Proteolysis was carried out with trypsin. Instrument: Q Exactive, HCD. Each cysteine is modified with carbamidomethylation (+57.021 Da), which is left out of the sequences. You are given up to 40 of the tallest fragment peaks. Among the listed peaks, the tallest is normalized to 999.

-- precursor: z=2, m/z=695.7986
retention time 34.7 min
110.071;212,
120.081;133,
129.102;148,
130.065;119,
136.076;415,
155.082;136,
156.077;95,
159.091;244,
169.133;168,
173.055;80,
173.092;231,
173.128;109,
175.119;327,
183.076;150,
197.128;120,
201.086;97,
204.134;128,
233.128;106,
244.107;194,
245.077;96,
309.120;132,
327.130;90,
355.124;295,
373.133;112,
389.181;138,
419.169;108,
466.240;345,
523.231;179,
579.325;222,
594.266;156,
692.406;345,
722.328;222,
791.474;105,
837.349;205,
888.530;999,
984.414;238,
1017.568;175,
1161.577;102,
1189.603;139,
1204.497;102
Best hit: WGYFDQAGQM(diox)R
How sure: fairly confident, 85%
Alternatives: none in contention
Mods: dioxidation on M10; Molecular formula: C61H83N17O19S; Theoretical neutral mass: 1389.5772 Da; Intensity explained: 31%; Backbone bonds with an ion: 8 of 10; Observed mass: 1389.583 Da; Stretches of unproven order: G8-M10
What each peak is: 175.12 = y1; 523.23 = y4; 594.27 = y5; 722.33 = y6; 837.35 = y7; 984.41 = y8; 1204.50 = y10; 244.11 = b2; 120.08 = immonium F; 136.08 = immonium Y; 159.09 = immonium W